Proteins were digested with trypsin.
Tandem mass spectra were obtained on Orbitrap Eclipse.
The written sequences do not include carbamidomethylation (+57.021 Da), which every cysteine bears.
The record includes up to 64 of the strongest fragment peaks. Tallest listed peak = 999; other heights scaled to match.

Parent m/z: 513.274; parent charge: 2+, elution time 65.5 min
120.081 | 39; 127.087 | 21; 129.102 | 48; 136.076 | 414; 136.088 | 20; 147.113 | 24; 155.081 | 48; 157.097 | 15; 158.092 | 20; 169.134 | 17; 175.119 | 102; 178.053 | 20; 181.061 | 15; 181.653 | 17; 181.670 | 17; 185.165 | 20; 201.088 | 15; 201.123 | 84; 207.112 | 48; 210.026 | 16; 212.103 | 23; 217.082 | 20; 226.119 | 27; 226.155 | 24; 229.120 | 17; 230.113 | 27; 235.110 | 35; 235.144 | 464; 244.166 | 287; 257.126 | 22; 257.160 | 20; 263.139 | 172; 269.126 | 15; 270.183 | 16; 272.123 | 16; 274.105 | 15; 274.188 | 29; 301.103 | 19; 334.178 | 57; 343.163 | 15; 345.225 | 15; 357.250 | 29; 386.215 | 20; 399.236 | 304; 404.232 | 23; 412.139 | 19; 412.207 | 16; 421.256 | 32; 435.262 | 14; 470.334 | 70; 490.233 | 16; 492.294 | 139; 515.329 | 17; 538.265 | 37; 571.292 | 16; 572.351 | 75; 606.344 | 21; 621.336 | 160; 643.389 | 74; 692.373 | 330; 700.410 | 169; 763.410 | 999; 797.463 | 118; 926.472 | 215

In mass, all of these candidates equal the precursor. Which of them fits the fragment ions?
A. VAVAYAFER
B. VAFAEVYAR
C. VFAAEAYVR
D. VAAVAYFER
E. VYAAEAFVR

E, i.e. VYAAEAFVR. Matches among the b and y ions: 4 for A, 2 for B, 3 for C, 3 for D and 10 for E.

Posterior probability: 99%
Labelled peaks: 120.081 is imm. F; 136.076 is imm. Y; 158.092 is y1-NH3; 175.119 is y1; 201.088 is internal AE; 207.112 is internal YA-CO; 235.110 is internal YA; 235.144 is a2; 257.160 is y2-NH3; 263.139 is b2; 272.123 is internal AAE; 274.188 is y2; 334.178 is b3; 343.163 is internal AAEA; 404.232 is y3-NH3; 421.256 is y3; 492.294 is y4; 621.336 is y5; 692.373 is y6; 763.410 is y7; 926.472 is y8
Probably mixed in: DLPGAGGLAVR/2 at m/z 513.29, with 229.120 is b2; 345.225 is y3; 515.329 is y5; 572.351 is y6; 643.389 is y7; 700.410 is y8; 797.463 is y9